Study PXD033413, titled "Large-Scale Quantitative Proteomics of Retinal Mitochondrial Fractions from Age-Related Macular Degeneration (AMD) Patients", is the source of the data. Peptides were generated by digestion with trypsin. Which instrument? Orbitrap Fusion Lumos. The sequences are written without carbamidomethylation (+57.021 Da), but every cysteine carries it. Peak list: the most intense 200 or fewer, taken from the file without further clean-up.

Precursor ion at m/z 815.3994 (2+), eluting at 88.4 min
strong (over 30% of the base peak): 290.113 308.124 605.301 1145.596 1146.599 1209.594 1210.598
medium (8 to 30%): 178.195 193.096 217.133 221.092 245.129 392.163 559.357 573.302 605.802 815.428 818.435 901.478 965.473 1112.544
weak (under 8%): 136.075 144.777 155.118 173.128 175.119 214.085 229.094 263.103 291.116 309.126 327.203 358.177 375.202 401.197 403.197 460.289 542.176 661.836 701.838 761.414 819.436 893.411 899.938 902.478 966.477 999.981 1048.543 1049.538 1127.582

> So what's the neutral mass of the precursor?
Result 1628.784 Da; calc: (m/z − 1.00728) × 2.

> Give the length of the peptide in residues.
Peptide length = 15 residues.

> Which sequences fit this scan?
GYSIPFM[+15.9949]GSDVSVVR 99%

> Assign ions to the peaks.
136.075 immonium Y; 175.119 y1; 193.096 a2; 217.133 internal PF-28; 221.092 b2; 245.129 internal PF; 290.113 b3-18; 291.116 b3-18 iso1; 308.124 b3; 309.126 b3 iso1; 392.163 internal PFM[+15.9949]; 403.197 b4-18; 460.289 y4; 559.357 y5; 573.302 y11-64(2+); 605.301 y11(2+); 605.802 y11(2+) iso1; 661.836 y12(2+); 761.414 y7; 818.435 y8; 819.436 y8 iso1; 901.478 y9-64; 902.478 y9-64 iso1; 965.473 y9; 966.477 y9 iso1; 1048.543 y10-64; 1049.538 y10-64 iso1; 1112.544 y10; 1145.596 y11-64; 1146.599 y11-64 iso1; 1209.594 y11; 1210.598 y11 iso1

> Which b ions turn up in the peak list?
b2 and b3.

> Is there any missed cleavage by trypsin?
Zero missed sites.

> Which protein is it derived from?
Saccharopine dehydrogenase-like oxidoreductase (SCCPDH, Q8NBX0), residues 243 to 257.

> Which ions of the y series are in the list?
y1, y4, y5, y7, y8, y9, y10, y11 and y12.